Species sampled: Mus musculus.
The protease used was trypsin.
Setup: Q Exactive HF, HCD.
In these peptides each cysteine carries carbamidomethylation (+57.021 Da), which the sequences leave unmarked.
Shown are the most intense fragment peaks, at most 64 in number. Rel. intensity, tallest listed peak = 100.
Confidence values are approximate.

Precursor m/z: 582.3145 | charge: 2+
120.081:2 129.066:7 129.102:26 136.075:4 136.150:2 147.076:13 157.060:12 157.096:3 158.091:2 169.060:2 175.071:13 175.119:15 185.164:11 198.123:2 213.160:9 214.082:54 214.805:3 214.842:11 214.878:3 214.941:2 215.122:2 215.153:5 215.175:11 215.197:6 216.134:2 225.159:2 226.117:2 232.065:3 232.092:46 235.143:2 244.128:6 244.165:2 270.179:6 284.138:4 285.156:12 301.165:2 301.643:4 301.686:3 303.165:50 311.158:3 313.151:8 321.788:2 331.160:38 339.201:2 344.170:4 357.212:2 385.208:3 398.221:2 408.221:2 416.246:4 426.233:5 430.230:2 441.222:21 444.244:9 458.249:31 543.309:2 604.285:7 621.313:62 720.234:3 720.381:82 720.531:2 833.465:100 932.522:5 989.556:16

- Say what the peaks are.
  129.102 [int(GV-CO)] | 136.075 [imm. Y] | 147.076 [a2] | 157.060 [b2-H2O] | 157.096 [int(GV)] | 158.091 [y1-NH3] | 175.071 [b2] | 175.119 [y1] | 185.164 [int(VI-CO)] | 213.160 [int(VI)] | 214.082 [b3-H2O] | 226.117 [int(SGV-H2O)] | 232.092 [b3] | 244.128 [int(SGV)] | 270.179 [int(GVI)] | 284.138 [int(PW)] | 303.165 [a4] | 313.151 [b4-H2O] | 331.160 [b4] | 344.170 [y2-NH3] | 357.212 [int(SGVI)] | 416.246 [a5] | 426.233 [b5-H2O] | 441.222 [y3-NH3] | 444.244 [b5] | 458.249 [y3] | 543.309 [b6] | 604.285 [y4-NH3] | 621.313 [y4] | 720.381 [y5] | 833.465 [y6] | 989.556 [y8]

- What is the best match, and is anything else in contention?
  SSGVIVYPWR (confidence 99%)

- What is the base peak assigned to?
  That's y6 at m/z 833.465, in other words the last 6 residues (IVYPWR), charge 1+.

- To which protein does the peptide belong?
  Mucin-2 (Fcgbpl1, E9PVG8), residues 700 to 709.